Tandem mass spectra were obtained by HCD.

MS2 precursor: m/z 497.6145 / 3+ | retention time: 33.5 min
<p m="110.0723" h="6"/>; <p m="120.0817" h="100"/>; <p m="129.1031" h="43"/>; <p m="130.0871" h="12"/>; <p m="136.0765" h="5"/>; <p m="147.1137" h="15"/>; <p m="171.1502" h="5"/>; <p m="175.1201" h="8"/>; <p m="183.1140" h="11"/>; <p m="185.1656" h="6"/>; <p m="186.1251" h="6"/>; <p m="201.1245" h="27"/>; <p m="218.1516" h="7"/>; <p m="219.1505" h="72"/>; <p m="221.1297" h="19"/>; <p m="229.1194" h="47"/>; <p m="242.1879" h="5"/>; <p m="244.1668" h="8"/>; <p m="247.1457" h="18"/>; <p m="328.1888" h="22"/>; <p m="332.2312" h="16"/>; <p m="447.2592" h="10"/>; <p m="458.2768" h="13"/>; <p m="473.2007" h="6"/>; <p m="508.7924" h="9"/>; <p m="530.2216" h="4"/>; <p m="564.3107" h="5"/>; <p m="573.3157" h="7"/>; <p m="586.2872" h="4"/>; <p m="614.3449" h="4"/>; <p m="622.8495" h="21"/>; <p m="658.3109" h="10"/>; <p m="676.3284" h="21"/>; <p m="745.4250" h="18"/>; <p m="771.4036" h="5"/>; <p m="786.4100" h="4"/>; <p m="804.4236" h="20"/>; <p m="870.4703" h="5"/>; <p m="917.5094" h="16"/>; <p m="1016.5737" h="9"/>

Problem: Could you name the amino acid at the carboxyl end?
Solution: K = lysine.

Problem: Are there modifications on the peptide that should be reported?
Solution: No reportable modification.

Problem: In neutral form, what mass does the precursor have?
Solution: The value is 1489.822 Da, the product of (m/z − 1.00728) and 3.

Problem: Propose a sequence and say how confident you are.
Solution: FVVEVIKNDDGKK
ID confidence: 99%
Next best: -

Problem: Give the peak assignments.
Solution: 120.0817 (imm. F) | 219.1505 (a2) | 229.1194 (int VE) | 129.1031 (y1-H2O) | 201.1245 (int VE-CO) | 328.1888 (int VVE) | 676.3284 (y6) | 622.8495 (y11(2+)) | 804.4236 (y7) | 247.1457 (b2) | 917.5094 (y8) | 332.2312 (y3) | 147.1137 (y1) | 130.0871 (y1-NH3) | 447.2592 (y4) | 508.7924 (y9(2+)) | 1016.5737 (y9) | 573.3157 (y10(2+)) | 186.1251 (int GK) | 473.2007 (int KNDD) | 564.3107 (y10-H2O(2+)) | 242.1879 (int IK) | 786.4100 (y7-H2O)

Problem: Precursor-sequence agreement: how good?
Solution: Computed m/z 497.6120, giving +5.1 ppm error.